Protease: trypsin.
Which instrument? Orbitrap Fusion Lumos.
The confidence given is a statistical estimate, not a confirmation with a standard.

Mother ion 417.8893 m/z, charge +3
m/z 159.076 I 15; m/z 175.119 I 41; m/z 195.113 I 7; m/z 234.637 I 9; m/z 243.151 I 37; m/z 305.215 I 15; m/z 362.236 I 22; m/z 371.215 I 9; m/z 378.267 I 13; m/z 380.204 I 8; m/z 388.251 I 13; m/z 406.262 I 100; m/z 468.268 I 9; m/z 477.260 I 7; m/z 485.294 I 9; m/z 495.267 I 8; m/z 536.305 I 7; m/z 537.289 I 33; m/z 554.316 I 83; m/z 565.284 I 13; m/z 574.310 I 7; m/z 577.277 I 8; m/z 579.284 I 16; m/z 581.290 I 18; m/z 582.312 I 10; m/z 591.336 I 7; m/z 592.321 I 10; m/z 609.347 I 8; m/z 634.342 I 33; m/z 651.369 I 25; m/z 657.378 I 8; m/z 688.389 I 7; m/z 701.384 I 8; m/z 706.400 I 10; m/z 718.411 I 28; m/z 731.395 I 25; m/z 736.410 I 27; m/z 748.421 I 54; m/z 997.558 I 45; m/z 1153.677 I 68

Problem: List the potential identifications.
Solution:
1. [TMTpro]-TPPS[Phospho]PGRR (firm, 99%)

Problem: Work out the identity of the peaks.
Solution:
m/z 175.119: y1
m/z 485.294: y4
m/z 243.151: y4²⁺
m/z 406.262: b1
m/z 371.215: y3-NH3
m/z 468.268: y4-NH3
m/z 234.637: y4-NH3²⁺
m/z 554.316: y5-H3PO4
m/z 651.369: y6-H3PO4
m/z 748.421: y7-H3PO4
m/z 378.267: a1
m/z 195.113: int(PP)
m/z 305.215: tag ion

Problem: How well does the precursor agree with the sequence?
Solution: Computed m/z 417.8892, giving +0.3 ppm error.

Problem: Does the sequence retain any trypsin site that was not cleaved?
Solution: The enzyme failed to cut after R7, giving a count of 1.